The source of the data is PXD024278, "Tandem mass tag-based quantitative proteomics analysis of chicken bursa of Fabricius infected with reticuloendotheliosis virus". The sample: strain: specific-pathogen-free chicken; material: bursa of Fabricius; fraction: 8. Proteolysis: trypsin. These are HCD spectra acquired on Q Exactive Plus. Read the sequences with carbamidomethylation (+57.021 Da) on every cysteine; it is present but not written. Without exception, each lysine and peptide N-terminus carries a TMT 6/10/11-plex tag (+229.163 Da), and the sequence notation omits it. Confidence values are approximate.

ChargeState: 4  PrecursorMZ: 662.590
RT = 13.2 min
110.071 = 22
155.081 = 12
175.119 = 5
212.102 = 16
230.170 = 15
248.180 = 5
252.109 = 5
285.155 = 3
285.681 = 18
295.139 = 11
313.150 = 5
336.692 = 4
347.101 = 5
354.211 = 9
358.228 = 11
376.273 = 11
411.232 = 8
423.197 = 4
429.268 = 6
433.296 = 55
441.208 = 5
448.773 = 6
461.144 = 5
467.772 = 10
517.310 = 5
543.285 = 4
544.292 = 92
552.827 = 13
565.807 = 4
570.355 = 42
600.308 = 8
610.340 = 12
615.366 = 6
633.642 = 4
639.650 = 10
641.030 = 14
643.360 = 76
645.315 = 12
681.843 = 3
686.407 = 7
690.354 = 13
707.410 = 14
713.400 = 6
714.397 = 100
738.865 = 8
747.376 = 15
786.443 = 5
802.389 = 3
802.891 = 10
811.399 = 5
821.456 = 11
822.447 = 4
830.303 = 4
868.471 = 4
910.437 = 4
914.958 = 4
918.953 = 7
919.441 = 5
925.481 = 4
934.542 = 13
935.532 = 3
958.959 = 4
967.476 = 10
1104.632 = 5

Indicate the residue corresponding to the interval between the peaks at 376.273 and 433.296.
Between the peaks lies a gap of 57.023, matching glycine (G), for which the residue mass is 57.021.

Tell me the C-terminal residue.
The residue is lysine (K).

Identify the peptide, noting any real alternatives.
* QADVAPGGTQNCDAVLNHHGK: very strong

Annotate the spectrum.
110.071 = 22 [Imm-H]
155.081 = 12 [int(PG)]
175.119 = 5 [unassigned]
212.102 = 16 [int(PGG)]
230.170 = 15 [intact tag]
248.180 = 5 [unassigned]
252.109 = 5 [int(NH)]
285.155 = 3 [unassigned]
285.681 = 18 [y3++]
295.139 = 11 [unassigned]
313.150 = 5 [int(PGGT)]
336.692 = 4 [unassigned]
347.101 = 5 [int(CDA)]
354.211 = 9 [y4++]
358.228 = 11 [b1+]
376.273 = 11 [y1+]
411.232 = 8 [y5++]
423.197 = 4 [unassigned]
429.268 = 6 [b2+]
433.296 = 55 [y2+]
441.208 = 5 [int(PGGTQ)]
448.773 = 6 [unassigned]
461.144 = 5 [int(NCDA)]
467.772 = 10 [y6++]
517.310 = 5 [y7++]
543.285 = 4 [unassigned]
544.292 = 92 [b3+]
552.827 = 13 [y8++]
565.807 = 4 [unassigned]
570.355 = 42 [y3+]
600.308 = 8 [unassigned]
610.340 = 12 [y9++]
615.366 = 6 [a4+]
633.642 = 4 [unassigned]
639.650 = 10 [unassigned]
641.030 = 14 [unassigned]
643.360 = 76 [b4+]
645.315 = 12 [y16+++]
681.843 = 3 [y10-NH3++]
686.407 = 7 [unassigned]
690.354 = 13 [y10++]
707.410 = 14 [y4+]
713.400 = 6 [unassigned]
714.397 = 100 [b5+]
738.865 = 8 [y11-NH3++]
747.376 = 15 [y11++]
786.443 = 5 [unassigned]
802.389 = 3 [unassigned]
802.891 = 10 [y12-NH3++]
811.399 = 5 [y12++]
821.456 = 11 [y5+]
822.447 = 4 [unassigned]
830.303 = 4 [unassigned]
868.471 = 4 [b7+]
910.437 = 4 [y15-NH3++]
914.958 = 4 [unassigned]
918.953 = 7 [y15++]
919.441 = 5 [unassigned]
925.481 = 4 [unassigned]
934.542 = 13 [y6+]
935.532 = 3 [unassigned]
958.959 = 4 [y16-NH3++]
967.476 = 10 [y16++]
1104.632 = 5 [unassigned]

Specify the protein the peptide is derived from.
Leiomodin-1 (LMOD1, A0A8V0ZV76), residues 51 to 71.